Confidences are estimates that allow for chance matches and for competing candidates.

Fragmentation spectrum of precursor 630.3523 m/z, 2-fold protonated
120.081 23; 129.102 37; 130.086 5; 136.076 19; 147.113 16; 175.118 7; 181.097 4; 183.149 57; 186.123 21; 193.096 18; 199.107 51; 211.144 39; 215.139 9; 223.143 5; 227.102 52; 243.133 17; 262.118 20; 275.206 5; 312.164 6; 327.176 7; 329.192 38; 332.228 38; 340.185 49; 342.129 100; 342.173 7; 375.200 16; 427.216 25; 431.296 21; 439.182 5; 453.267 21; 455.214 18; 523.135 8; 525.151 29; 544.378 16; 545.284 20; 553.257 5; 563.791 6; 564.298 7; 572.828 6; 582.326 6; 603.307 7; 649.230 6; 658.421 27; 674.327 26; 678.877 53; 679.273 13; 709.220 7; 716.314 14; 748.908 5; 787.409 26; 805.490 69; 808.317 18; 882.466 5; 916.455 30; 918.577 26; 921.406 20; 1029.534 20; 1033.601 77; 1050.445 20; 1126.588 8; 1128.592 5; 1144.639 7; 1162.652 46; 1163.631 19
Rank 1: PEDIFNLVGKK, near certain, 99%
Chemical formula: C58H94N14O17 | Explained intensity: 52% | Protein: N-acetylneuraminate-9-phosphate synthase (NANS, Q9NR45) | Species: Homo sapiens | Residues the ladder does not order: none
Marked peaks: 120.081 (immonium F) | 129.102 (y1-H2O) | 130.086 (y1-NH3) | 147.113 (y1) | 186.123 (GK internal) | 199.107 (a2) | 227.102 (b2) | 262.118 (FN internal) | 275.206 (y2) | 332.228 (y3) | 342.129 (b3) | 375.200 (IFN internal) | 427.216 (a4) | 431.296 (y4) | 455.214 (b4) | 544.378 (y5) | 658.421 (y6) | 716.314 (b6) | 805.490 (y7) | 918.577 (y8) | 1033.601 (y9) | 1144.639 (y10-H2O) | 1162.652 (y10)

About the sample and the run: The sample analysed here came from Homo sapiens. Method used for fragmentation: HCD.